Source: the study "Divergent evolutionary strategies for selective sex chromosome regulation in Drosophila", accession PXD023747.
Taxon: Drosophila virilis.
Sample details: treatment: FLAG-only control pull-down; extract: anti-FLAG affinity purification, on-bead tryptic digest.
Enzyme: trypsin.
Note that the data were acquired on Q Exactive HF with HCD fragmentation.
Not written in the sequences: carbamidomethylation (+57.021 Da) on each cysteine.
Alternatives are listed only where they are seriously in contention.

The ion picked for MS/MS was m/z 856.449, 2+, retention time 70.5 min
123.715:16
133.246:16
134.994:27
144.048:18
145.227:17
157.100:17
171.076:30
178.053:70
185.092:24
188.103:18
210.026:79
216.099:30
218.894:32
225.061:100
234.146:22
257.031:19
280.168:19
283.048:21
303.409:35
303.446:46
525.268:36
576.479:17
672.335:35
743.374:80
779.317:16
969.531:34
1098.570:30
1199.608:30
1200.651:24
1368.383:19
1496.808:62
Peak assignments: 188.103 -> a2; 216.099 -> b2; 234.146 -> y2; 525.268 -> y4; 672.335 -> y5; 743.374 -> y6; 969.531 -> b9; 1098.570 -> y9; 1496.808 -> y13
Peptide call: NTPSLTEILAFYQSK
Conf.: confident, 99%
Mods: none
Monoisotopic mass: 1710.8829 Da
Matched intensity: 33%
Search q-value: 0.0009
Stretches of unproven order: N1-T2, P3-T6, E7-L9, Y12-Q13, S14-K15